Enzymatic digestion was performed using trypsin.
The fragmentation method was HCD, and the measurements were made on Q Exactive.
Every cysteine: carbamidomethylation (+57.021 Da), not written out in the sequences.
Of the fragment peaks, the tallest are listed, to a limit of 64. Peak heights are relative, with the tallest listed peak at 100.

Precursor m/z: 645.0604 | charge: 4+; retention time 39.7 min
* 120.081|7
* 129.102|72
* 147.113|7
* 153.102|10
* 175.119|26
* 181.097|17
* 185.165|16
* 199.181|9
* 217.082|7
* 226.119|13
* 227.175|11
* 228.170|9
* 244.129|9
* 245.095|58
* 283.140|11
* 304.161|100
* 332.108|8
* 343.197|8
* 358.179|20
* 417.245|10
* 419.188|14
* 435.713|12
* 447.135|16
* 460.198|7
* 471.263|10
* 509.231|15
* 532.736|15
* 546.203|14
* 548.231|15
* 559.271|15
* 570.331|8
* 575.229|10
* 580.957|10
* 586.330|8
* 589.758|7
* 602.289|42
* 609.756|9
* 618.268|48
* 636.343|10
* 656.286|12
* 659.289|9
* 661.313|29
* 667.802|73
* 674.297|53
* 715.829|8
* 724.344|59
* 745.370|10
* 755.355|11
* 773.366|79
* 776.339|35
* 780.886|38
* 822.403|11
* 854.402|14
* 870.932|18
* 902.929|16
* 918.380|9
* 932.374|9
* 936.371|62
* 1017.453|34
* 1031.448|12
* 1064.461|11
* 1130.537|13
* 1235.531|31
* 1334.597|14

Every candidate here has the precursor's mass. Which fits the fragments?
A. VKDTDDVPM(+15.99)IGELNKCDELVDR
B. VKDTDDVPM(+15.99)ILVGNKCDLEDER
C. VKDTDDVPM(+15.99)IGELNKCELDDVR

The answer is B. Matches (b and y ions) = 15 for A, 28 for B and 15 for C.

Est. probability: 99%
Explained peaks:
175.119 → y1
199.181 → internal IL-CO
217.082 → internal DT
227.175 → internal IL
228.170 → b2
244.129 → internal KD
245.095 → internal PM(+15.99)
304.161 → y2
332.108 → internal DTD
343.197 → b3
358.179 → internal PM(+15.99)I
419.188 → y3
435.713 → b8++
447.135 → internal DTDD
460.198 → internal GNKC
471.263 → internal PM(+15.99)IL
509.231 → b9++
532.736 → y8++
548.231 → y4
559.271 → b5
570.331 → internal PM(+15.99)ILV
589.758 → y9++
602.289 → y15+++
609.756 → y10-NH3++
618.268 → y10++
656.286 → b6-H2O
659.289 → y11-NH3++
661.313 → y5
667.802 → y11++
674.297 → b6
715.829 → y12-NH3++
724.344 → y12++
745.370 → a7
755.355 → b7-H2O
773.366 → b7
776.339 → y6
780.886 → y13++
822.403 → y14-CH4SO++
854.402 → y14++
870.932 → y15-CH4SO++
902.929 → y15++
936.371 → y7
1017.453 → b9
1064.461 → y8
1130.537 → b10
1235.531 → y10
1334.597 → y11